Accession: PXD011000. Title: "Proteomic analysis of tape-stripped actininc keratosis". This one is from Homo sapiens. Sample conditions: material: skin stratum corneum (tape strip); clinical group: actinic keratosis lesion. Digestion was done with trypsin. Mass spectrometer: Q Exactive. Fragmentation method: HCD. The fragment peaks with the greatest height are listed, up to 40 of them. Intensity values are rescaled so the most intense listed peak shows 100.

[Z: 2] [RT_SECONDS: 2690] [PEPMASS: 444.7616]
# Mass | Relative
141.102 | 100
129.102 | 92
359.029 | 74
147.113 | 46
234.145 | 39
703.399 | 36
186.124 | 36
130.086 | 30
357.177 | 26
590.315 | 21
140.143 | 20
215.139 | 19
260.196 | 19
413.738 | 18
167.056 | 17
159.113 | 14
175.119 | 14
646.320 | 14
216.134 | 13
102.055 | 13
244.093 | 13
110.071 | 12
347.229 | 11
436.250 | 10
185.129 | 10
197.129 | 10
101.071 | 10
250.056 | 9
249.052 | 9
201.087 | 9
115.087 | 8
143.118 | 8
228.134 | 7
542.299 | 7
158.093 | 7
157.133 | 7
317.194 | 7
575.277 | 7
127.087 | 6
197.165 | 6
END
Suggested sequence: (cam)-KLNEISK
Probability correct: 85%
Alternatives: none
Modifications: carbamidomethylation on the N-terminus
Chemical formula: C38H69N11O13
Theoretical neutral mass: 887.5076 Da
Precursor error: +1.1 ppm
Matched intensity: 46%
Bonds covered: 5 of 6
Neutral mass: 887.509 Da
What each peak is:
m/z 129.102: y1-18
m/z 147.113: y1
m/z 234.145: y2
m/z 703.399: y6
m/z 186.124: b1
m/z 130.086: y1-17
m/z 357.177: internal LNE
m/z 590.315: y5
m/z 216.134: y2-18
m/z 102.055: immonium E
m/z 347.229: y3
m/z 436.250: parent-17^2
m/z 542.299: b4